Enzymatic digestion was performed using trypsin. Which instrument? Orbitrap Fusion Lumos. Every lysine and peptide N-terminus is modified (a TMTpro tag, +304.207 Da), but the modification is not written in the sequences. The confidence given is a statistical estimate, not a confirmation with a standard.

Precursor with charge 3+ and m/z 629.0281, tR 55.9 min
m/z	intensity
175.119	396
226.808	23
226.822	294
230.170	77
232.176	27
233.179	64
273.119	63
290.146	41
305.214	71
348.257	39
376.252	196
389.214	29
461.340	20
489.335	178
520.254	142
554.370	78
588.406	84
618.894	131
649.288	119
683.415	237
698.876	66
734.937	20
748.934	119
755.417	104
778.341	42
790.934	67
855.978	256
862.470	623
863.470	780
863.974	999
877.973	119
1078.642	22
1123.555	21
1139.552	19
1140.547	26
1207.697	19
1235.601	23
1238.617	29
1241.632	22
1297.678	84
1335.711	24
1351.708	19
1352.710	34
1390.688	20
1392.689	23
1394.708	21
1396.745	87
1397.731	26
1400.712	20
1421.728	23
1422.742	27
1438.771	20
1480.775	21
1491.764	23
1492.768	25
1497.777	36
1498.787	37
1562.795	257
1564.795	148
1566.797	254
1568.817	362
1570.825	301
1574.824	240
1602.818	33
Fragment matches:
y_1+	175.119
y_2+	290.146
y_3+	389.214
y_4+	520.254
y_6+	778.341
y_8+	1297.678
y_9+	1396.745
y_9++	698.876
y_10++	755.417
b_1+	376.252
b_2+	489.335
b_3+	588.406
b_5++	554.370
b_6++	618.894
b_7++	683.415
b_8++	748.934
b_10++	855.978
y_2-NH3+	273.119
a_1+	348.257
a_2+	461.340
tag ion	305.214
Top candidate: AIVSKEEMVDR (confident, 99%)
Chemical formula: C69[13C]14H143N17[15N]4O25S
Bond coverage: 9 of 10
Observed mass: 1884.062 Da
Order not fixed by the main ion series: S4-K5